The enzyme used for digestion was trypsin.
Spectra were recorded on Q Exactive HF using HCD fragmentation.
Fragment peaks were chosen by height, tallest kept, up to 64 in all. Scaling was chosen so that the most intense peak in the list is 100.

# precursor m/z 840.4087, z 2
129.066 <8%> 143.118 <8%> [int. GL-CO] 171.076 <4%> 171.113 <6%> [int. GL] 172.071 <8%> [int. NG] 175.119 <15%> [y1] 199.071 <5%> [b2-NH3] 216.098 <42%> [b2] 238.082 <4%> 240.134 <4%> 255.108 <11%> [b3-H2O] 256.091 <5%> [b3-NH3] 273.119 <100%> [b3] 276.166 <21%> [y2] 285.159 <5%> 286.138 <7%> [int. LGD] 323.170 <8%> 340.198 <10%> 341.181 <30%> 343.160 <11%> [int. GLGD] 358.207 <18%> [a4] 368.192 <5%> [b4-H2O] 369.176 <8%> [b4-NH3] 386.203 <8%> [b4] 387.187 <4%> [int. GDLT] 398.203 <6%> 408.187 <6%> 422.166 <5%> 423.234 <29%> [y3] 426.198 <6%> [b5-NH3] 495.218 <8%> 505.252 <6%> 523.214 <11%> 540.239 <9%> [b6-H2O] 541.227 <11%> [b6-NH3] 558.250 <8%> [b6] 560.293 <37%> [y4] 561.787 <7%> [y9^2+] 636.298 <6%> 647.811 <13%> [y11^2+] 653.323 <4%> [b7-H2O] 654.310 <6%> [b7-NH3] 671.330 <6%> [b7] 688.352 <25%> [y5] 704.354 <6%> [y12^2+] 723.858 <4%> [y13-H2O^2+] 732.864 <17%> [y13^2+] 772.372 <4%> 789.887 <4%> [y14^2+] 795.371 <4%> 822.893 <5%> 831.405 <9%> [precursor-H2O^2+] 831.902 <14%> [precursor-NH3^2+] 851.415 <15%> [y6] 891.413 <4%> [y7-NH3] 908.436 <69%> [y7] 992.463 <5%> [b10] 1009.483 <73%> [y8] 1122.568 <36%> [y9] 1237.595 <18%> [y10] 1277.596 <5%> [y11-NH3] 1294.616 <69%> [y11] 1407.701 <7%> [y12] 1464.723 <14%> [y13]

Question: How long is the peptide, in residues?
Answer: Length: 15 residues.

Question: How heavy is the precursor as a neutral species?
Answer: Take the m/z, subtract 1.00728, multiply what remains by 2, and you get 1678.803 Da.

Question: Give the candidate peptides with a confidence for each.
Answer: TNGLGDLTGYQHFTR
Confidence: almost certain, 99%

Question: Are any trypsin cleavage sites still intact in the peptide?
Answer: None were missed.

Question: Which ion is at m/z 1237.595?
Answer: Assignment for m/z 1237.595: y10, i.e. the last 10 residues (DLTGYQHFTR), charge 1+.

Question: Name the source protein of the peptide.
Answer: Putative lipoprotein (PBR_1938, D8DWB0), residues 188 to 202.

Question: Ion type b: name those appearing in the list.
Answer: b2, b3, b4, b6, b7 and b10.